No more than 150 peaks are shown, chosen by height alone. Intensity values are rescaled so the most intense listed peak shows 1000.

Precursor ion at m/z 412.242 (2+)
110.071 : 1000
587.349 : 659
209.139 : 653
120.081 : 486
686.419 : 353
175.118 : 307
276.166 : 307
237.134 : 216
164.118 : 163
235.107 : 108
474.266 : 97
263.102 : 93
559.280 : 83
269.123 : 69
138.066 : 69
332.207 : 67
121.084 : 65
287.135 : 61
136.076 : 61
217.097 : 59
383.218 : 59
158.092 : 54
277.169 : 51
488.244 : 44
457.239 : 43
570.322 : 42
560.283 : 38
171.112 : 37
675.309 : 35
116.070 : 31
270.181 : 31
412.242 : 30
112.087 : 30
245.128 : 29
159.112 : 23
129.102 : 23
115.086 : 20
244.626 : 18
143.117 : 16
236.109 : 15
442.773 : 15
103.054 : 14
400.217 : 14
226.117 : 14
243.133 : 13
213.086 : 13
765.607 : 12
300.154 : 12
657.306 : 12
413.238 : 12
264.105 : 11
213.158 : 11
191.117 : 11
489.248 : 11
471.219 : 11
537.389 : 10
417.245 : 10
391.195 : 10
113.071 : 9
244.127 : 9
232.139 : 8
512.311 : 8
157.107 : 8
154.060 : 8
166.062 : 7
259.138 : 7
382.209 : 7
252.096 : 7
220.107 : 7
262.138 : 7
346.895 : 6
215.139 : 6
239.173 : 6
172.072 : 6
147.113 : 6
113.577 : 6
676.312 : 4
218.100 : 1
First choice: HVLGLER (99%)
PTMs: none; Chemical formula: C36H62N12O10; Calculated monoisotopic mass: 822.4712 Da; Intensity explained: 63%; Bond coverage: 5 of 6; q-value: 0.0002; Measured neutral mass: 822.469 Da; Order not fixed by the main ion series: L5-E6
What each peak is: 110.071 imm H, 587.349 y5, 209.139 a2, 686.419 y6, 175.118 y1, 237.134 b2, 474.266 y4, 332.207 b3-H2O, 287.135 y2-NH3, 158.092 y1-NH3, 457.239 y4-NH3, 570.322 y5-NH3, 171.112 int LG, 270.181 int VLG, 412.242 p++, 112.087 imm R-NH3, 143.117 int LG-CO, 400.217 y3-NH3, 243.133 int LE, 300.154 int GLE, 413.238 int LGLE, 213.158 int VL, 417.245 y3, 157.107 y1-H2O, 215.139 int LE-CO

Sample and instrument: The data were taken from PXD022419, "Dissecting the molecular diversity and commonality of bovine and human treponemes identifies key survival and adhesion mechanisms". The sample: material: cell pellet. The proteins were cleaved with trypsin. MS/MS acquired on Q Exactive.